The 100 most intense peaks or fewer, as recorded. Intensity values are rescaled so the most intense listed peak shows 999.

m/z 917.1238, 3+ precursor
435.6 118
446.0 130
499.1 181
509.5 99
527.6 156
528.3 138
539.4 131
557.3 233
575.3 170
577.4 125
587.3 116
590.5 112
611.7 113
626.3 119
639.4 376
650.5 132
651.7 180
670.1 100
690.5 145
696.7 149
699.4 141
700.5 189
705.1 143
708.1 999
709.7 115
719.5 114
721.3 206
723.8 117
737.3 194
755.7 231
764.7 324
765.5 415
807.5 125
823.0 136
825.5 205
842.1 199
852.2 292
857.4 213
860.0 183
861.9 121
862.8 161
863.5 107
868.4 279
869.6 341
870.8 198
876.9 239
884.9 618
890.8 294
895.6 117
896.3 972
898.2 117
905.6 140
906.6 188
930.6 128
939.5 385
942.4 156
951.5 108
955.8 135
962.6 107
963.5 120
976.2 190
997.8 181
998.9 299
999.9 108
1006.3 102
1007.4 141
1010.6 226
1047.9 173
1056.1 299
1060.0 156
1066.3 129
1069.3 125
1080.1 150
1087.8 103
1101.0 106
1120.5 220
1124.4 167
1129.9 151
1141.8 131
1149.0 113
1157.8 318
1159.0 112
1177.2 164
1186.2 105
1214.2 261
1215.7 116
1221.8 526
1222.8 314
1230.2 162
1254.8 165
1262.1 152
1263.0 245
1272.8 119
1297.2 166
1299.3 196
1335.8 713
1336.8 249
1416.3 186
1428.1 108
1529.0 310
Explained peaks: 639.4 = y5, 825.5 = y7 +AD, 939.5 = y8 +N, 1010.6 = y9 +A, 1221.8 = y11 +PN, 611.7 = y11(2+), 1335.8 = y12 +N, 997.8 = b5, 1141.8 = b7 +GS, 650.5 = b9(2+) +TG, 708.1 = b10(2+) +D, 1529.0 = b11 +N, 998.9 = b16(2+), 1056.1 = b17(2+) +D, 807.5 = y7-H2O, 1222.8 = y11 M+1, 1336.8 = y12 M+1
Peptide: (tmt)-K(tmt)LPAEGSTGDNPNANADEM(ox)TSR, almost certain
PTMs: a TMT 6/10/11-plex tag on the N-terminus, a TMT 6/10/11-plex tag on K1 and oxidation on M19; Molecular formula: C106[13C]8H187N31[15N]2O43S; Share of listed intensity explained: 27%; Backbone bonds with an ion: 10 of 21; Order not fixed by the main ion series: K1-E5, G6-S7, T8-G9, P12-N13, E18-R22

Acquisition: Sample source (organism): Drosophila melanogaster. Sample details: material: mature oocytes and activated unfertilized eggs (mixed in TMT set); extract: global proteome (high-pH reversed-phase fractions combined); mixed conditions: control and calcineurin-perturbed germline, oocyte and activated egg. Digestion protease: trypsin. Instrument: Orbitrap Fusion. Fragment tolerance: 0.5 m/z.